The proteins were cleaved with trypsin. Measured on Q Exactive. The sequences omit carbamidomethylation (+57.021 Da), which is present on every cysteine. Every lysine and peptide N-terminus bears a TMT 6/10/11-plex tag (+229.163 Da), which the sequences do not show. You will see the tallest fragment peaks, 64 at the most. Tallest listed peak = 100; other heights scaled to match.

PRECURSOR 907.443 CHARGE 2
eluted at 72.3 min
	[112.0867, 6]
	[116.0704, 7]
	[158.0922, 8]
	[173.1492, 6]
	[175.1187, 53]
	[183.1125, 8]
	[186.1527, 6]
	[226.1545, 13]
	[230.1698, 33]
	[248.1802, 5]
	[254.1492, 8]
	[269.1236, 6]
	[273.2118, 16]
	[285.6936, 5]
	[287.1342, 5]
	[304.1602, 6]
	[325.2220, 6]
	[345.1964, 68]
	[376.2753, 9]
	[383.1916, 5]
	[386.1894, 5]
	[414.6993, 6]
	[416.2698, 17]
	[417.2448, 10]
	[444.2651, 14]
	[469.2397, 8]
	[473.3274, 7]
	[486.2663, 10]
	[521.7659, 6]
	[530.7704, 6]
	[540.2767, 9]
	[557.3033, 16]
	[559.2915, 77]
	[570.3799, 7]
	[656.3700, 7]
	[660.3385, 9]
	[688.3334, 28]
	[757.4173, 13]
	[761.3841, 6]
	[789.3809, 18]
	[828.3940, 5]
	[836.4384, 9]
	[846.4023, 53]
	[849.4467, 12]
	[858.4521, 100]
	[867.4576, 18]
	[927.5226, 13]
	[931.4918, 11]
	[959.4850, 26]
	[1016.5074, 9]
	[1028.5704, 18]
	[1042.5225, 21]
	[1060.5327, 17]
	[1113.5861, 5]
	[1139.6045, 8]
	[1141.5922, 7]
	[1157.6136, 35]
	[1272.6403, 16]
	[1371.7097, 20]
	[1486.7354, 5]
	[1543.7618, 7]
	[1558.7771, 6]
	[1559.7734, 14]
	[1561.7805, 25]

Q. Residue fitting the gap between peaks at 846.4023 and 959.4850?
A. They sit 113.0827 apart, and that matches leucine or isoleucine (L/I) (residue mass 113.0841).

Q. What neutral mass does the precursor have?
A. A neutral mass of 1812.871 Da follows from (m/z − 1.00728) × 2.

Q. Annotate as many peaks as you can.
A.
175.1187	y1
304.1602	y2
417.2448	y3
345.1964	b1
444.2651	b2
559.2915	b3
688.3334	b4
789.3809	b5
846.4023	b6
959.4850	b7
1060.5327	b8
158.0922	y1-NH3
287.1342	y2-NH3
486.2663	y4-H3PO4
557.3033	y5-H3PO4
656.3700	y6-H3PO4
757.4173	y7-H3PO4
927.5226	y9-H3PO4
1028.5704	y10-H3PO4
1157.6136	y11-H3PO4
1272.6403	y12-H3PO4
1371.7097	y13-H3PO4
828.3940	b6-H2O
1042.5225	b8-H2O
1141.5922	b9-H2O
416.2698	a2
660.3385	a4
761.3841	a5
931.4918	a7
858.4521	prec-H3PO4^2
112.0867	immonium R-NH3
230.1698	whole tag

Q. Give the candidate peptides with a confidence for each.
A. DVDETGITVAS[+79.9663]LER
Estimated confidence: 0.99

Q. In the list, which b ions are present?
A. b1, b2, b3, b4, b5, b6, b7 and b8.